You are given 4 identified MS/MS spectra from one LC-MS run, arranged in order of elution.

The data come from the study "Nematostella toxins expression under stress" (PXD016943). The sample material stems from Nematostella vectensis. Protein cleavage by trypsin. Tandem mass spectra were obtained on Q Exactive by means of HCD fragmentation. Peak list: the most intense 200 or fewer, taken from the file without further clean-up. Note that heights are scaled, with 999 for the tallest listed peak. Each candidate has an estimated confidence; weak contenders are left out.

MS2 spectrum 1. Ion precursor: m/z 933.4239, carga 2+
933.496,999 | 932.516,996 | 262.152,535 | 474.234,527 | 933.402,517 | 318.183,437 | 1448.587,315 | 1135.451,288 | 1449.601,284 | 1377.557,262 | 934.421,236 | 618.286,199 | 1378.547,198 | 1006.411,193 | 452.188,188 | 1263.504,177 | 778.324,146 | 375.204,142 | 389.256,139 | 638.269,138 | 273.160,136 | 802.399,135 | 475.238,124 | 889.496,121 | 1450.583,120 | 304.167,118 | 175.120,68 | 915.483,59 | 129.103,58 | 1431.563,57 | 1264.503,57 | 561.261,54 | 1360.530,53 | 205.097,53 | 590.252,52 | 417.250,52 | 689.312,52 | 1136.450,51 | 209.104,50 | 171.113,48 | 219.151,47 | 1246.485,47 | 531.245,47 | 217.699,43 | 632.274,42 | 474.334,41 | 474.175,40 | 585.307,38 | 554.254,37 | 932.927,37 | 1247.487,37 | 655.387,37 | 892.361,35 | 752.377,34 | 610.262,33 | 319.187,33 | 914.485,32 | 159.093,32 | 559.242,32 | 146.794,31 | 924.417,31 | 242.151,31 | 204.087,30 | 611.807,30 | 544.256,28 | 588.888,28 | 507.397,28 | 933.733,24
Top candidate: IGFVANQENDC[+57.0215]GSPDSR (probable)
From protein: Fibrinogen C-terminal domain-containing protein (NEMVEDRAFT_v1g248548, A7T1U4); Protein positions: 549-565; Taxon: Nematostella vectensis
Peak identities:
* 171.113 = b2
* 175.120 = y1
* 262.152 = y2
* 304.167 = GFV internal
* 318.183 = b3
* 319.187 = b3 iso1
* 375.204 = GFVA internal
* 389.256 = a4
* 417.250 = b4
* 474.234 = y4
* 475.238 = y4 iso1
* 561.261 = y5
* 585.307 = b6-17
* 618.286 = y6
* 778.324 = y7
* 924.417 = parent-18^2+
* 1246.485 = y11-18
* 1247.487 = y11-18 iso1
* 1360.530 = y12-18
* 1431.563 = y13-18

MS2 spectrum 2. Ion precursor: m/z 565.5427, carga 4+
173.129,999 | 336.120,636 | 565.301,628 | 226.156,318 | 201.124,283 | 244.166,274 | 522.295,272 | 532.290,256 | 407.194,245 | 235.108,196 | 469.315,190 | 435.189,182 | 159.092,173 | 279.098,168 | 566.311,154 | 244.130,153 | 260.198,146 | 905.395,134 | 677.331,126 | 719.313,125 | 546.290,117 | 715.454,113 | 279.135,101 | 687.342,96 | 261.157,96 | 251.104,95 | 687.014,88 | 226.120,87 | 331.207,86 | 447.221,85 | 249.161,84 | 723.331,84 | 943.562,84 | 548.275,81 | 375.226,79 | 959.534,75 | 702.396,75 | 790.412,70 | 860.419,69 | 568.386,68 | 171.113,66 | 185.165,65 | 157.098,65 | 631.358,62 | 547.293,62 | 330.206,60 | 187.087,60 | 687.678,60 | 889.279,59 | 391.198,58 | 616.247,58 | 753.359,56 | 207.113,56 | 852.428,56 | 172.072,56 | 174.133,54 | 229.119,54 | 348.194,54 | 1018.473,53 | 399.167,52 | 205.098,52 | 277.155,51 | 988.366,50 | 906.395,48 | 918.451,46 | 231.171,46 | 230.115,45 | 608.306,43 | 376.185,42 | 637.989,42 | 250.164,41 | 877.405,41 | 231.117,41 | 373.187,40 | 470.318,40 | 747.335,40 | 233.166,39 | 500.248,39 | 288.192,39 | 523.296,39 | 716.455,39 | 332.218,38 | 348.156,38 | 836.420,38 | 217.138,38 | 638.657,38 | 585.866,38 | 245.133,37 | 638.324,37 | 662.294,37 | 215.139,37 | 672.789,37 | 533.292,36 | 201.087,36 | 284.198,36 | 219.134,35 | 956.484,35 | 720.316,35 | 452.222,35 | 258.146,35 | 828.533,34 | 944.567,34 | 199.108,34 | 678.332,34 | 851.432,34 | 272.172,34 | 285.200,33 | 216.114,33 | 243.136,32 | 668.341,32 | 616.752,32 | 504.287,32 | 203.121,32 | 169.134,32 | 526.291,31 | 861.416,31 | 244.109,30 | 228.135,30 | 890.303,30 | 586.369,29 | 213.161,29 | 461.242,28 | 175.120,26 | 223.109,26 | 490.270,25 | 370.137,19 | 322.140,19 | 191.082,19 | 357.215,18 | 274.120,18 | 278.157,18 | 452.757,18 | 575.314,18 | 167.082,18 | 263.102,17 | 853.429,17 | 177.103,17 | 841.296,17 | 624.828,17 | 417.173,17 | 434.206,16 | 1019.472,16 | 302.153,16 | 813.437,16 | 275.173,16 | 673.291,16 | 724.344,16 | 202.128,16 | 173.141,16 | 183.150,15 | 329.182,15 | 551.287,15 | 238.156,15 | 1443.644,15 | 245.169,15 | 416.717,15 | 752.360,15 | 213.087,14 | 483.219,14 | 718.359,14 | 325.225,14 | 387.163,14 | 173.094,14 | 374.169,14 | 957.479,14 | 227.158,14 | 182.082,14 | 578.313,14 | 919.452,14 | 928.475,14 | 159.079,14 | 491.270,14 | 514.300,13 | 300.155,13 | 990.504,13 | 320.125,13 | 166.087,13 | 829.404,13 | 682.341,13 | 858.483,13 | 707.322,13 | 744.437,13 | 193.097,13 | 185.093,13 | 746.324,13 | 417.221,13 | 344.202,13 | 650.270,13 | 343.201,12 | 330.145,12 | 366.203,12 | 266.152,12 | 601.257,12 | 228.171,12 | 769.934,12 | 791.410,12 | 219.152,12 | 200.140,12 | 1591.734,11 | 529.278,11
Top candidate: SLFGDDSHDDVKDIFVPKPK (probable)
From protein: FK506-binding protein 15-like domain-containing protein (NEMVEDRAFT_v1g245849, A7SKD8); Protein positions: 643-662; Taxon: Nematostella vectensis
Peak identities:
* 173.129 = a2
* 174.133 = a2 iso1
* 201.124 = b2
* 202.128 = b2 iso1
* 226.156 = y2-18
* 227.158 = y2-18 iso1
* 244.166 = y2
* 245.169 = y2 iso1
* 320.125 = FGD internal
* 325.225 = VPK internal
* 343.201 = DVK internal
* 348.194 = b3
* 357.215 = KDI internal
* 469.315 = y4
* 470.318 = y4 iso1
* 504.287 = KDIF internal
* 568.386 = y5
* 585.866 = y10^2+
* 586.369 = y10^2+ iso1
* 637.989 = y17^3+
* 638.324 = y17^3+ iso1
* 638.657 = y17^3+ iso2
* 650.270 = b12-17^2+
* 687.014 = y18^3+
* 687.342 = y18^3+ iso1
* 687.678 = y18^3+ iso2
* 715.454 = y6
* 716.455 = y6 iso1
* 828.533 = y7
* 943.562 = y8
* 944.567 = y8 iso1
* 956.484 = y17^2+
Probable second peptide in the scan: RFENDGWLMVADNK, 3+, precursor 565.61. Ions: y2 261.157, y3 376.185, y4 447.221, y5 546.290, b5 662.294, y6 677.331, b6 719.313, y7 790.412, b7 905.395, b8 1018.473

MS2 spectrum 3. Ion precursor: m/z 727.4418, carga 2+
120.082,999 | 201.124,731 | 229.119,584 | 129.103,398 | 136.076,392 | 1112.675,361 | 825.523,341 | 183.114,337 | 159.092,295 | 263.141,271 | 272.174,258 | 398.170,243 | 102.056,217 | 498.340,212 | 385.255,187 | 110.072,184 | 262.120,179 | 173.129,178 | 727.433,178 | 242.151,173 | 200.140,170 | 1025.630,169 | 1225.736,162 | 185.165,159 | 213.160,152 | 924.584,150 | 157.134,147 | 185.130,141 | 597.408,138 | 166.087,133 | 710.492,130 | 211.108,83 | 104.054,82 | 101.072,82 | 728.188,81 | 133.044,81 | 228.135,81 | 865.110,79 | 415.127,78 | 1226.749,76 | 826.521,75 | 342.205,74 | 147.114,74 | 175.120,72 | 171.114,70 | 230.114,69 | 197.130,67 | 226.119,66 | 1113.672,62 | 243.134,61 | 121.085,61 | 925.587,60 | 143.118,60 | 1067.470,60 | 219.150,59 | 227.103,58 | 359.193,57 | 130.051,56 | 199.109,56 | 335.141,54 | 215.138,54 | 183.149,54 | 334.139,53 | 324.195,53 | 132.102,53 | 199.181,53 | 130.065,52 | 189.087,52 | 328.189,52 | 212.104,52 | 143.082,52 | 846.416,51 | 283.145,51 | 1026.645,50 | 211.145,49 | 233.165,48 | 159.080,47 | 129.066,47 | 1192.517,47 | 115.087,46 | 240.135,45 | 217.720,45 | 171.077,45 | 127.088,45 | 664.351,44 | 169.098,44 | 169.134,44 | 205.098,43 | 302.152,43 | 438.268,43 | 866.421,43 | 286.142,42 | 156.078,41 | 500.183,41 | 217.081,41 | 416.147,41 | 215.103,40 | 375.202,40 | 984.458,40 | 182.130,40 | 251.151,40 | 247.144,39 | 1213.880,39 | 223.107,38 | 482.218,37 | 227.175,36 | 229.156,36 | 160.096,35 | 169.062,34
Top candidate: EVLSTVDLVIIPR (confident)
From protein: Uncharacterized protein (NEMVEDRAFT_v1g213637, A7SKE3); Protein positions: 206-218; Taxon: Nematostella vectensis
Peak identities:
* 102.056 = a1
* 175.120 = y1
* 201.124 = a2
* 211.108 = b2-18
* 229.119 = b2
* 272.174 = y2
* 324.195 = b3-18
* 328.189 = VDL internal
* 342.205 = b3
* 385.255 = y3
* 498.340 = y4
* 597.408 = y5
* 710.492 = y6
* 727.433 = parent^2+
* 825.523 = y7
* 826.521 = y7 iso1
* 924.584 = y8
* 925.587 = y8 iso1
* 1025.630 = y9
* 1112.675 = y10
* 1113.672 = y10 iso1
* 1225.736 = y11
* 1226.749 = y11 iso1

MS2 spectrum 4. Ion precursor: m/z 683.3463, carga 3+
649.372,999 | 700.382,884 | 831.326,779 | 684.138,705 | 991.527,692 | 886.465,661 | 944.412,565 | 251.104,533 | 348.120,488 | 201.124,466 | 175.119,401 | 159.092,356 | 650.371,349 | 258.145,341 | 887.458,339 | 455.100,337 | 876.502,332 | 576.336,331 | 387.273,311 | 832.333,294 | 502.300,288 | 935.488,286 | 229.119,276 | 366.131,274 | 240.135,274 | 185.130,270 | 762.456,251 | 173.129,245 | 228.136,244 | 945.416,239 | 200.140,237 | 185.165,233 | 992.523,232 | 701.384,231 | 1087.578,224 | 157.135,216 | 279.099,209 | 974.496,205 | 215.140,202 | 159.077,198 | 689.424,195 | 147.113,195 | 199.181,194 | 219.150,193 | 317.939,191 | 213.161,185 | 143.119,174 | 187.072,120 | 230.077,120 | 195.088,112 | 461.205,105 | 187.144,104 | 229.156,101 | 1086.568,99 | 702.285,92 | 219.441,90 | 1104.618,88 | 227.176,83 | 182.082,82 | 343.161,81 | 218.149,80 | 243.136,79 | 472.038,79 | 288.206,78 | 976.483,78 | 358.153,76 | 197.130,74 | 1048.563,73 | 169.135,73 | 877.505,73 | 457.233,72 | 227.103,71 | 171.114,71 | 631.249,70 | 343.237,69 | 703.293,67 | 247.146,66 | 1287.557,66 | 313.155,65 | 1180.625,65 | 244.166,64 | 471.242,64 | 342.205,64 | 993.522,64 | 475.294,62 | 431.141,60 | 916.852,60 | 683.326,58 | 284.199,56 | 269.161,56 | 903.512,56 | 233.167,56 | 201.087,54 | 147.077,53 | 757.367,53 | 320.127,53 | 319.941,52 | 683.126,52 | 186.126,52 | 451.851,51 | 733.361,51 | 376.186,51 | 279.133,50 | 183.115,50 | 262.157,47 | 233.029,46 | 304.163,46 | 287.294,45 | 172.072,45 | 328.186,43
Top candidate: GHYSEGAELIDNIFDVLR (confident)
From protein: Tubulin beta chain (NEMVEDRAFT_v1g196813, A7RGG3); Protein positions: 106-123; Taxon: Nematostella vectensis
Peak identities:
* 175.119 = y1
* 195.088 = b2
* 288.206 = y2
* 328.186 = DVL internal
* 342.205 = LID internal
* 343.161 = IDN internal
* 358.153 = b3
* 376.186 = IFD internal
* 387.273 = y3
* 502.300 = y4
* 631.249 = b6
* 649.372 = y5
* 650.371 = y5 iso1
* 700.382 = y12-18^2+
* 702.285 = b7
* 703.293 = b7 iso1
* 762.456 = y6
* 831.326 = b8
* 832.333 = b8 iso1
* 876.502 = y7
* 877.505 = y7 iso1
* 944.412 = b9
* 945.416 = b9 iso1
* 974.496 = y8-17
* 991.527 = y8
* 992.523 = y8 iso1
* 993.522 = y8 iso2
* 1087.578 = y9-17
* 1104.618 = y9